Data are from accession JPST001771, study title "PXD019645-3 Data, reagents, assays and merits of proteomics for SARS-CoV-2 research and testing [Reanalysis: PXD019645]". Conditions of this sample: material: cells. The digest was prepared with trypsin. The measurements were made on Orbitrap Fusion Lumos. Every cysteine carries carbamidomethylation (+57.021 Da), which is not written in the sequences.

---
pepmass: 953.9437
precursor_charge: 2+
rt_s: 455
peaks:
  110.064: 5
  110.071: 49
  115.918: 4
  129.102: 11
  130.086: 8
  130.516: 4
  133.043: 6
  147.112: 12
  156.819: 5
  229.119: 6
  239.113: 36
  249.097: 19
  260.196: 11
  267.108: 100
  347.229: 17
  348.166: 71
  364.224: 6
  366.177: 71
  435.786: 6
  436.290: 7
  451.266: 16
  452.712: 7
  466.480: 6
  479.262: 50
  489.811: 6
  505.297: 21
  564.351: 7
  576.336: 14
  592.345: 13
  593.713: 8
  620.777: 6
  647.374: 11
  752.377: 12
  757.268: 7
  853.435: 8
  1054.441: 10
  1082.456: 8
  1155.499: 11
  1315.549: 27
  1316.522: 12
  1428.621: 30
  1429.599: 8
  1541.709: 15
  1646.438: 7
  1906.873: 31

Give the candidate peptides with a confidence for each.
HEVILCTCSCAASASLK
Reliability: 99%

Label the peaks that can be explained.
110.071 [imm(H)] | 129.102 [y1-H2O] | 130.086 [y1-NH3] | 133.043 [imm(C(cam))] | 147.112 [y1] | 229.119 [int. EV] | 239.113 [a2] | 249.097 [b2-H2O] | 260.196 [y2] | 267.108 [b2] | 347.229 [y3] | 348.166 [b3-H2O] | 366.177 [b3] | 451.266 [a4] | 479.262 [b4] | 505.297 [y5] | 564.351 [a5] | 576.336 [y6] | 592.345 [b5] | 647.374 [y7] | 752.377 [b6] | 853.435 [b7] | 1155.499 [y11] | 1315.549 [y12] | 1428.621 [y13] | 1541.709 [y14] | 1906.873 [p]

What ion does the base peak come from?
What appears at m/z 267.108 is b2, namely the first 2 residues (HE), charge 1+.

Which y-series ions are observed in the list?
y1, y2, y3, y5, y6, y7, y11, y12, y13 and y14.